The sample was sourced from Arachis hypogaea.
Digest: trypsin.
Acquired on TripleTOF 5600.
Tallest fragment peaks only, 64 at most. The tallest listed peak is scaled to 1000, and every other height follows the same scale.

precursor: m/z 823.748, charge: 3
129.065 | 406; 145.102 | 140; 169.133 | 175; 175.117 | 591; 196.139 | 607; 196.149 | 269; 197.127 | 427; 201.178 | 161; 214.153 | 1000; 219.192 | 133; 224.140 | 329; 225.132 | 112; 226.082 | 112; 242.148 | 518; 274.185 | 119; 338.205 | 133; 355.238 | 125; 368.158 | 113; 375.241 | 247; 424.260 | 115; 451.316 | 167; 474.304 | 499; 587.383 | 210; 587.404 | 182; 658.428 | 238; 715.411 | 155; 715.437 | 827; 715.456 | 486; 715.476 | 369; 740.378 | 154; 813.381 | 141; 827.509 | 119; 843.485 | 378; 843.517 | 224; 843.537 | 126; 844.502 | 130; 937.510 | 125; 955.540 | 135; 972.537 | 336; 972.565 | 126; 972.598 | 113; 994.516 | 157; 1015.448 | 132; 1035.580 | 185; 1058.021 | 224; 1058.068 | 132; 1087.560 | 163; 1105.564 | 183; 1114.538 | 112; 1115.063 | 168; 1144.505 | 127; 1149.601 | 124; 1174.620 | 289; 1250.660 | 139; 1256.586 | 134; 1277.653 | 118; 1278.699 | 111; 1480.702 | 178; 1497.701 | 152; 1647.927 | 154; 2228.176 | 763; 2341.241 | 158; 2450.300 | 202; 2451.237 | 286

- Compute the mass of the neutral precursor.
  Take the m/z, subtract 1.00728, multiply what remains by 3, and you get 2468.222 Da.

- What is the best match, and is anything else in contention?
  QILQNLRGENESDEQGAIVTVR
Estimated probability: 99%

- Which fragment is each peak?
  {"129.065": "GA internal", "175.117": "y1", "214.153": "a2", "224.140": "b2-H2O", "242.148": "b2", "274.185": "y2", "338.205": "b3-NH3", "355.238": "b3", "375.241": "y3", "474.304": "y4", "587.383": "y5", "658.428": "y6", "715.437": "y7", "843.517": "y8", "972.537": "y9", "1058.021": "y19++", "1087.560": "y10", "1105.564": "y20-H2O++", "1114.538": "y20++", "1149.601": "b10-NH3", "1174.620": "y11", "1277.653": "b11-H2O", "1480.702": "b13-NH3", "1497.701": "b13", "2341.241": "y21"}

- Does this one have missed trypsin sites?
  Yes, 1; the enzyme did not cut after R7.

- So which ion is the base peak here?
  The ion a2 gives the peak at m/z 214.153; it corresponds to the first 2 residues (QI), charge 1+, minus CO.